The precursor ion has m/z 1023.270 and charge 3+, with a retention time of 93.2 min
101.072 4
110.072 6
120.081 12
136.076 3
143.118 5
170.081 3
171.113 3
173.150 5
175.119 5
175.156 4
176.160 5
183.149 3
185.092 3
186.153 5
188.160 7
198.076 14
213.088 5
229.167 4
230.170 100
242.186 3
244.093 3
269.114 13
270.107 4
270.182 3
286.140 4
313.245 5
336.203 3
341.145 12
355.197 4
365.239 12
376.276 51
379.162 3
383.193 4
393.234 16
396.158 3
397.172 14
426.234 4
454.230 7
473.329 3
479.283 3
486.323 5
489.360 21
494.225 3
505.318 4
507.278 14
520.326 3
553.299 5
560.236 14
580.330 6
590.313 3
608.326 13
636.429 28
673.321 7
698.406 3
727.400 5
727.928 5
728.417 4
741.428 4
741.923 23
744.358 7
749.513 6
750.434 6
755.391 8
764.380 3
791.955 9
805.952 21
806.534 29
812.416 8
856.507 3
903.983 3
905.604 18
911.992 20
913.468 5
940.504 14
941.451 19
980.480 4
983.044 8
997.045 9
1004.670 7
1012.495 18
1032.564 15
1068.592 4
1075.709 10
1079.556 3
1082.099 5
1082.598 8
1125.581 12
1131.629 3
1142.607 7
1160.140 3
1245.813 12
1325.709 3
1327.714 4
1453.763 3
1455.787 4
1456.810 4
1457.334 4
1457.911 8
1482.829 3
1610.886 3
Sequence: [TMT6plex]-YNTFGEALK[TMT6plex]QPDGIAVVGIFLK[TMT6plex] [99%]
Elemental formula: C136[13C]12H234N29[15N]3O37
Calculated monoisotopic mass: 3066.7726 Da
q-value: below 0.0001
Species: Mus musculus
Observed mass: 3066.788 Da
Fragment ions: 376.28 -> y(1) | 489.36 -> y(2) | 636.43 -> y(3) | 749.51 -> y(4) | 806.53 -> y(5) | 905.60 -> y(6) | 1004.67 -> y(7) | 1075.71 -> y(8) | 1245.81 -> y(10) | 393.23 -> b(1) | 507.28 -> b(2) | 608.33 -> b(3) | 755.39 -> b(4) | 812.42 -> b(5) | 941.45 -> b(6) | 1012.50 -> b(7) | 1125.58 -> b(8) | 1482.83 -> b(9) | 741.92 -> b(9)^2+ | 1610.89 -> b(10) | 805.95 -> b(10)^2+ | 911.99 -> b(12)^2+ | 940.50 -> b(13)^2+ | 997.05 -> b(14)^2+ | 1032.56 -> b(15)^2+ | 1082.10 -> b(16)^2+ | 1131.63 -> b(17)^2+ | 1160.14 -> b(18)^2+ | 590.31 -> b(3)-H2O | 365.24 -> a(1) | 479.28 -> a(2) | 580.33 -> a(3) | 727.40 -> a(4) | 913.47 -> a(6) | 143.12 -> int GI-CO | 171.11 -> int GI | 185.09 -> int PD-CO | 213.09 -> int PD | 270.11 -> int PDG | 270.18 -> int AVV | 286.14 -> int DGI | 341.15 -> int QPD | 383.19 -> int PDGI | 454.23 -> int PDGIA | 486.32 -> int K[TMT6plex]Q | 553.30 -> int PDGIAV | 698.41 -> int K[TMT6plex]QPD | 101.07 -> Imm-Q | 120.08 -> Imm-F | 136.08 -> Imm-Y | 230.17 -> cleaved tag | 1082.60 -> b(16)^2+ isotope

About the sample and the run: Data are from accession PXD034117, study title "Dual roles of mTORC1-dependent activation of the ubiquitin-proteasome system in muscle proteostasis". Biological source: Mus musculus. Sample conditions: material: skeletal muscle. The enzyme used for digestion was trypsin. Which instrument? Q Exactive HF.